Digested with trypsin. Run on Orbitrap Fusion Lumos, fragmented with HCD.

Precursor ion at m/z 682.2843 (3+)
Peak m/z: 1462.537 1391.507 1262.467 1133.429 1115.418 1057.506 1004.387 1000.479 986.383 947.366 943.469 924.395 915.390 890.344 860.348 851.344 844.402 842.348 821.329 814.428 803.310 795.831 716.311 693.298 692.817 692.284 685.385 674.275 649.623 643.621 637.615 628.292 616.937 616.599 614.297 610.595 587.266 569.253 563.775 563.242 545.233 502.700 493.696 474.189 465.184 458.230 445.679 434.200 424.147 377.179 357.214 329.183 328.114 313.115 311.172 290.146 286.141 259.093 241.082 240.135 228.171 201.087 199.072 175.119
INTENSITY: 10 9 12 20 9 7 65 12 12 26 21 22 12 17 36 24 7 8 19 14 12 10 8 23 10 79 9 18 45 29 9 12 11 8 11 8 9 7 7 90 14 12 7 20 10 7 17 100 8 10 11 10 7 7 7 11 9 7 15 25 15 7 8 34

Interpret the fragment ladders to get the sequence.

Precursor m/z 682.2843 at 3+ works out to 2043.831 Da neutral mass.

y ladder, read from the C-terminal end, beginning with water plus a proton (19.018):
y1 175.119: +156.101 = R
y2 290.146: +115.027 = D
y3 377.179: +87.033 = S
y4 434.200: +57.021 = G
y5 563.242: +129.042 = E
y6 692.284: +129.042 = E
y7 821.329: +129.045 = E
What is left from the last y ion to MH+: 1223.51 = a gap (residues unknown)

b ions in order from the N-terminus, measured from a proton (1.007):
b2 228.171: +227.164 = a gap that fits K + V (order open)
b3 357.214: +129.043 = E
b(n) 685.385: +328.171 = a gap (residues unknown)
b(n) 814.428: +129.043 = E
b(n) 943.469: +129.041 = E
b(n) 1057.506: +114.037 = a gap consistent with N, or G + G

Joining the ladders at b 1057.506 and y 821.329: 167.01 = S(+79.97)

Putting the steps together: {227.164}E{328.171}EE{114.037}S[Phospho]EEEGSDR. This is not a full sequence.

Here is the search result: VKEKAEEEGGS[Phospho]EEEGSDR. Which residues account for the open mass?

Gap 227.164 -> VK (227.163)
Gap 328.171 -> KAE (328.175)
Gap 114.037 -> GG (114.043)
Total: 2043.827 Da calculated, 2043.831 Da from the precursor.

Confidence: secure
Ions assigned: 175.12 y1+ +R, 290.15 y2+ +D, 377.18 y3+ +S, 434.20 y4+ +G, 563.24 y5+ +E, 692.28 y6+ +E, 821.33 y7+ +E, 228.17 b2+ +VK, 357.21 b3+ +E, 685.39 b6+ +KAE, 814.43 b7+ +E, 943.47 b8+ +E, 1057.51 b10+ +GG, 545.23 y5-H2O+, 674.28 y6-H2O+, 803.31 y7-H2O+, 890.34 y8-H3PO4+, 445.68 y8-H3PO4++, 947.37 y9-H3PO4+, 474.19 y9-H3PO4++, 1004.39 y10-H3PO4+, 502.70 y10-H3PO4++, 1133.43 y11-H3PO4+, 1262.47 y12-H3PO4+, 1391.51 y13-H3PO4+, 795.83 y15-H3PO4++, 860.35 y16-H3PO4++, 924.40 y17-H3PO4++, 563.78 b11-H3PO4++, 628.29 b12-H3PO4++, 692.82 b13-H3PO4++, 649.62 precursor-H3PO4+++, 201.09 internal-AE, 241.08 internal-EE-H2O, 259.09 internal-EE, 311.17 internal-EKA-H2O, 329.18 internal-EKA